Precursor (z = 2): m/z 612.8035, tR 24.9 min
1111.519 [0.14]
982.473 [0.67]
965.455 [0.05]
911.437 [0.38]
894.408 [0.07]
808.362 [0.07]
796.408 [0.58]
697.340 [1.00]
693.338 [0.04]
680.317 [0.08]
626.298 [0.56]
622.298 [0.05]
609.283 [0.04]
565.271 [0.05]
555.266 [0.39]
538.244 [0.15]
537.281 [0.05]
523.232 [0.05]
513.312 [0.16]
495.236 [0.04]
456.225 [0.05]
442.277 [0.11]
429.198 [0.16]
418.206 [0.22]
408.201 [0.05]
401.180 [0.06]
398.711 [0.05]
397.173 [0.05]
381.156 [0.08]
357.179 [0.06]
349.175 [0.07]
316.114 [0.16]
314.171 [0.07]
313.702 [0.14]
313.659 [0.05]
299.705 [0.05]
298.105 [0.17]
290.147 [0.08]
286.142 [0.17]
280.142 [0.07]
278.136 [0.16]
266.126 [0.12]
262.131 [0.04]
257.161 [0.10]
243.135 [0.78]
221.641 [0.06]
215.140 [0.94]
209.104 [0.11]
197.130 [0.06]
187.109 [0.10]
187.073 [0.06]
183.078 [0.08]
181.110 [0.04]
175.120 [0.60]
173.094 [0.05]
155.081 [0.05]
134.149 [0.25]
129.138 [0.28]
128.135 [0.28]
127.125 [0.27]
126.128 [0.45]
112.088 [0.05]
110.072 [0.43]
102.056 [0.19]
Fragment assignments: y1 = 175.120, y2 = 290.147, y3 = 418.206, y4 = 555.266, y5 = 626.298, y5^2+ = 313.659, y6 = 697.340, y6^2+ = 349.175, y7 = 796.408, y7^2+ = 398.711, y8 = 911.437, y8^2+ = 456.225, y9 = 982.473, y10 = 1111.519, b2 = 243.135, b3 = 314.171, b4 = 429.198, y3-17 = 401.180, y4-17 = 538.244, y5-17 = 609.283, y6-17 = 680.317, y8-17 = 894.408, y9-17 = 965.455, a2 = 215.140, int(AH-28) = 181.110, int(AD) = 187.073, int(AH) = 209.104, int(HQ) = 266.126, int(AAH) = 280.142, int(ADV) = 286.142, int(EAD-18) = 298.105, int(EAD) = 316.114, int(ADVA) = 357.179, int(HQD) = 381.156, int(AAHQ) = 408.201, imm E = 102.056, imm H = 110.072, imm R-17 = 112.088
Call: LEADVAAHQDR
Chance of being right: 99%
Other possibilities: -
Modified residues: none
Molecular formula: C50H81N17O19
Mass error: +2.4 ppm
Bonds covered: 10 of 10
Measured neutral mass: 1223.592 Da
Order not shown by the fragments: none

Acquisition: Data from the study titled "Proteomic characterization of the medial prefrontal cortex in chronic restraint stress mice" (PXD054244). Origin (species): Mus musculus. Experimental condition: material: medial prefrontal cortex. Digestion of the proteins employed trypsin. Instrument of acquisition: Orbitrap Fusion Lumos.